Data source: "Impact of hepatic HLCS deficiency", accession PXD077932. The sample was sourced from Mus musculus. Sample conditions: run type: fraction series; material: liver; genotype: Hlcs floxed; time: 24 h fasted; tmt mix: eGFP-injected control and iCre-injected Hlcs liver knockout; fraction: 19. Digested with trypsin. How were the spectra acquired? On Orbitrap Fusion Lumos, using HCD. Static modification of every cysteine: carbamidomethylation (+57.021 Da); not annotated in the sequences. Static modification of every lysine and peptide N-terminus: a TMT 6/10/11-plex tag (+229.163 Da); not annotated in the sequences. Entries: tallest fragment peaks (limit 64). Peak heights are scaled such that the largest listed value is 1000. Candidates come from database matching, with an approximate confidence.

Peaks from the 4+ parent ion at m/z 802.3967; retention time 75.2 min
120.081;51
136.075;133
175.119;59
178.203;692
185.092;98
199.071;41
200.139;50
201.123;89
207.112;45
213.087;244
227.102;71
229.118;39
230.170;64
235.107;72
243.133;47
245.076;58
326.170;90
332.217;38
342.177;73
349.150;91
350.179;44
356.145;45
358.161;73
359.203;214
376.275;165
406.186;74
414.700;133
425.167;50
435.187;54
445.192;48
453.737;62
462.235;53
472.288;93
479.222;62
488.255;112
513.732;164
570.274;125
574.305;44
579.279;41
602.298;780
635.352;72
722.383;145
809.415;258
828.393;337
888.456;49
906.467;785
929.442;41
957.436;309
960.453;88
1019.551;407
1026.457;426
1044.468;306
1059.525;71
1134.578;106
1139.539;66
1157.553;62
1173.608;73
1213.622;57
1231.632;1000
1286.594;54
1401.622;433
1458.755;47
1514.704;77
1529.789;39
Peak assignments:
175.119,y(1) +R
359.203,y(3) +PS
472.288,y(4) +I
635.352,y(5) +Y
722.383,y(6) +S
809.415,y(7) +S
906.467,y(8) +P
453.737,y(8)^2
1019.551,y(9) +L
1134.578,y(10) +D
1231.632,y(11) +P
1458.755,y(13) +NI
1529.789,y(14) +A
488.255,b(2) +EE
602.298,b(3) +N
828.393,b(5) +PE
957.436,b(6) +E
1044.468,b(7) +S
1157.553,b(8) +I
1286.594,b(9) +E
1401.622,b(10) +D
1514.704,b(11) +I
342.177,y(3)-NH3
888.456,y(8)-H2O
1213.622,y(11)-H2O
1026.457,b(7)-H2O
1139.539,b(8)-H2O
574.305,a(3)
929.442,a(6)
185.092,int PS
201.123,int SI
207.112,int YA-CO
213.087,int PD
227.102,int PE
229.118,int DI
235.107,int YA
243.133,int IE
245.076,int ED
326.170,int IPD
349.150,int YAN
356.145,int PEE
358.161,int IED
435.187,int PSSY
445.192,int SIED
462.235,int IYAN
136.075,Imm-Y
230.170,cleaved tag
Best candidate: EENPEESIEDIYANIPDLPSSYIPSR 99%
Chemical formula: C138[13C]4H217N32[15N]O51
Theoretical neutral mass: 3205.5506 Da
Mass error: +2.2 ppm
Explained intensity: 80%
Bonds covered: 21 of 25
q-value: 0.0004
Species: Mus musculus
Precursor neutral mass: 3205.558 Da
Residues whose order the peaks leave open: E1-E2, P4-E5, N14-I15, P24-S25